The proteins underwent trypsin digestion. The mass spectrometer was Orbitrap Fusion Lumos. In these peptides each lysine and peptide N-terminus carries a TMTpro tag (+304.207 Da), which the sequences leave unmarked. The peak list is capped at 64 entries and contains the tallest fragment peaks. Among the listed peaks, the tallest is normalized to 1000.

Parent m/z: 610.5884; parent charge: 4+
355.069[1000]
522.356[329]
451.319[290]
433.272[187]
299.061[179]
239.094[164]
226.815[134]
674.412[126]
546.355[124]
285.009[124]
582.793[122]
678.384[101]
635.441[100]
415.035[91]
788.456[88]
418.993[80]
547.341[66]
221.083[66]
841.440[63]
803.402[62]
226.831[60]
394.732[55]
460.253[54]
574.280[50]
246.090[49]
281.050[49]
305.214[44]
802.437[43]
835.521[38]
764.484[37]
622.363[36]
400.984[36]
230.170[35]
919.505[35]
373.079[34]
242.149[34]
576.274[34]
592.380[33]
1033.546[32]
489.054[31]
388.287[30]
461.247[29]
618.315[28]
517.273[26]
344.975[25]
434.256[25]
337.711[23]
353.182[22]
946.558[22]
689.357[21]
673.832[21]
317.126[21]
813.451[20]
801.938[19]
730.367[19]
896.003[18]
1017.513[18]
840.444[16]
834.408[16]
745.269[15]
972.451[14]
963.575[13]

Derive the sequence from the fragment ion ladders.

The precursor appears at m/z 610.5884 with charge 4+; its neutral mass is 2438.324 Da.

y ladder, read from the C-terminal end, beginning with water plus a proton (19.018):
y1 451.319: +432.301 = K(+304.21)
y2 522.356: +71.037 = A
y3 635.441: +113.085 = L/I
y4 764.484: +129.043 = E
y5 835.521: +71.037 = A
y6 963.575: +128.054 = Q
Beyond the last y ion, up to the whole peptide (MH+): 1475.76 = an unread stretch

b ions read from the N-terminal end; the starting point is a proton (1.007):
b1 433.272: +432.265 = Q with the terminal +304.21
b2 546.355: +113.083 = L/I
b3 674.412: +128.057 = Q
b4 788.456: +114.044 = N
b5 919.505: +131.049 = M
b6 1033.546: +114.041 = N

From b 1033.546, y 963.575 and the neutral mass: 443.22 = an unread stretch

Together the steps give QLQNMN<443.22>QAELAK, with each open stretch written as its mass. Any L could be I.

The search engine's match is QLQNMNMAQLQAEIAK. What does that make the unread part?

MAQL weighs 443.220, for the gap of 443.22.
Peptide mass: 2438.327 Da (calculated).

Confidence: almost certain
Fragment assignments:
m/z 451.319: y1
m/z 522.356: y2
m/z 635.441: y3
m/z 764.484: y4
m/z 835.521: y5
m/z 963.575: y6
m/z 433.272: b1
m/z 546.355: b2
m/z 674.412: b3
m/z 788.456: b4
m/z 919.505: b5
m/z 1033.546: b6
m/z 946.558: y6-17
m/z 317.126: int NMA
m/z 305.214: whole tag
Likely interfering peptide: ELMYWNLDNTAR, charge 3, m/z 610.64; its peaks: y4 461.247, b2 547.341, y5 576.274, b3 678.384, y6 689.357, y7 803.402, b4 841.440